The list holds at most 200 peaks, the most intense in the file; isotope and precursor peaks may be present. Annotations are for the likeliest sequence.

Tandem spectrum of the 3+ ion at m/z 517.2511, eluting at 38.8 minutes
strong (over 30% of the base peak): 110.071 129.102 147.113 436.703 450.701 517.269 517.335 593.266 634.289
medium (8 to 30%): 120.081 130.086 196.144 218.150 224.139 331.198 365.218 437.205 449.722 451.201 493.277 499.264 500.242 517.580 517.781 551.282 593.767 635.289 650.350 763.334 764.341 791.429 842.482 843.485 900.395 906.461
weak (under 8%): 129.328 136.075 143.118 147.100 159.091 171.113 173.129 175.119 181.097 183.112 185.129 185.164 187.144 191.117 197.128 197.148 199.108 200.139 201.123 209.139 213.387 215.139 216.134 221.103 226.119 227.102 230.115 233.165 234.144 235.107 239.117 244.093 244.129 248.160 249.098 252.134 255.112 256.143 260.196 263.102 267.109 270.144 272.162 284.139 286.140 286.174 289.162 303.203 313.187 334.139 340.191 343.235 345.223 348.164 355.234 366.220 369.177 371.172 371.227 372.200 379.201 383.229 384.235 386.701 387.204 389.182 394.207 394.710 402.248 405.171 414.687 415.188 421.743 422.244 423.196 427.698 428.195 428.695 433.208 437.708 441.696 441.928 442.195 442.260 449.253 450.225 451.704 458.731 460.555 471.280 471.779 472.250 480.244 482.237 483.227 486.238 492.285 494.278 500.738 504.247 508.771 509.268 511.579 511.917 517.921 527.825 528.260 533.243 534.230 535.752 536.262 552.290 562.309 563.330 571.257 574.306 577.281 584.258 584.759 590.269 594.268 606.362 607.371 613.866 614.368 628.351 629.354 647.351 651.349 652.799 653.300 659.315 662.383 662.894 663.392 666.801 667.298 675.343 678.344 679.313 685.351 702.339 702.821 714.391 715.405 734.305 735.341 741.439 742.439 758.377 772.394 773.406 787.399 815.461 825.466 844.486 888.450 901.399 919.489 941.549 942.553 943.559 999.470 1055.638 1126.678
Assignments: immonium H 110.071, immonium F 120.081, y(1)-H2O 129.102, y(1)-NH3 130.086, internal VA-CO 143.118, y(1) 147.113, internal VA 171.113, y(3)++ 183.112, y(2)-H2O 200.139, y(2)-NH3 201.123, y(2) 218.150, internal FD-CO 235.107, internal EH-H2O 249.098, internal FD 263.102, internal EH 267.109, internal VAD 286.140, internal ADF 334.139, y(3) 365.218, y(3) isotope 366.220, b(3) 372.200, y(7)++ 394.207, y(7)++ isotope 394.710, internal HVAD 423.196, internal VADF 433.208, b(7)-H2O++ 441.696, b(7)-H2O++ isotope 442.195, y(8)-H2O++ 449.722, y(8)-H2O++ isotope 450.225, b(7)++ 450.701, b(7)++ isotope 451.201, b(7)++ 2nd isotope 451.704, y(8)++ 458.731, y(4) 480.244, prec-NH3+++ 511.579, prec-NH3+++ isotope 511.917, internal NRFD 533.243, b(9)++ 535.752, y(5) 551.282, y(5) isotope 552.290, b(10)-H2O++ 584.258, b(10)-NH3++ 584.759, b(10)++ 593.266, b(10)++ isotope 593.767, b(10)++ 2nd isotope 594.268, b(5) 634.289, b(5) isotope 635.289, y(6) 650.350, y(6) isotope 651.349, y(11)-NH3++ 659.315, b(11)++ 666.801, b(11)++ isotope 667.298, a(6) 735.341, b(6) 763.334, b(6) isotope 764.341, b(7) 900.395, b(7) isotope 901.399, b(8) 999.470
Sequence: TNRFDEHVADFAK (very high, 99%)
PTMs: none
Theoretical neutral mass: 1548.7321 Da
Error: -0.4 ppm
Source protein: Peptidylprolyl isomerase (CJ263_01550, A0A223VAT7)
Precursor neutral mass: 1548.731 Da
Specificity: one end was not made by the enzyme

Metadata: Organism(s): Maribacter sp. MAR_2009_72. Sample conditions: strain: MAR_2009_72 (DSM 29384); material: cells; medium: HaHa_100V with 0.3 g/L casamino acids; treatment: galactose; dose: 2 g/L; time: harvest at OD600 0.25. The digestion used trypsin. The fragmentation method was HCD, and the measurements were made on Q Exactive HF.